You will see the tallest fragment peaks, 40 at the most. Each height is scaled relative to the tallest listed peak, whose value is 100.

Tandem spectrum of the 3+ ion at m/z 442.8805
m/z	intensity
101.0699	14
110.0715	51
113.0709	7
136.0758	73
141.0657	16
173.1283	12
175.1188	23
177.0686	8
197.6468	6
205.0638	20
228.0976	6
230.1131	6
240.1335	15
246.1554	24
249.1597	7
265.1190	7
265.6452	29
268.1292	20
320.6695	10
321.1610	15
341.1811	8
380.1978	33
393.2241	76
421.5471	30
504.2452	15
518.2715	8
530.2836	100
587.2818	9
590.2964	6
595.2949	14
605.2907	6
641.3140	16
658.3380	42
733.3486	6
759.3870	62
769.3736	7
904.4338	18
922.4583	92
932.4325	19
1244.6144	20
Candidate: M[+15.9949]GSLYTQHFAR - confident
Mods: oxidation on M1
Theoretical neutral mass: 1325.6187 Da
Cleavages seen: 10 of 10
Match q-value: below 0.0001
Neutral mass: 1325.620 Da
Fragment annotation: 101.0699 Q immonium; 110.0715 H immonium; 136.0758 Y immonium; 141.0657 b(2)-CH4SO; 175.1188 y(1); 177.0686 a(2); 205.0638 b(2); 228.0976 b(3)-CH4SO; 230.1131 internal TQ; 246.1554 y(2); 265.1190 internal YT; 265.6452 y(4)++; 321.1610 y(5)-NH3++; 341.1811 b(4)-CH4SO; 380.1978 y(6)++; 393.2241 y(3); 421.5471 prec-CH4SO+++; 504.2452 b(5)-CH4SO; 518.2715 y(8)++; 530.2836 y(4); 590.2964 y(10)++; 605.2907 b(6)-CH4SO; 641.3140 y(5)-NH3; 658.3380 y(5); 733.3486 b(7)-CH4SO; 759.3870 y(6); 904.4338 y(7)-H2O; 922.4583 y(7)

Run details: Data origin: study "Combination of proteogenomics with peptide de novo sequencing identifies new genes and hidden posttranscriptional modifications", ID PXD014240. Source organism: Sordaria macrospora. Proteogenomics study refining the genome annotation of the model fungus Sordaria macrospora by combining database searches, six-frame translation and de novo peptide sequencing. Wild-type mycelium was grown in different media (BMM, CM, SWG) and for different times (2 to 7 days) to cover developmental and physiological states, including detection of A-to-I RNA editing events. Recorded for this sample: strain: R19027 (wild type); genotype: wild type; genome: PRJNA391581; material: mycelium; time: 7 days; medium: BMM liquid medium; method: trypsin digestion, pH 8. Digest: trypsin.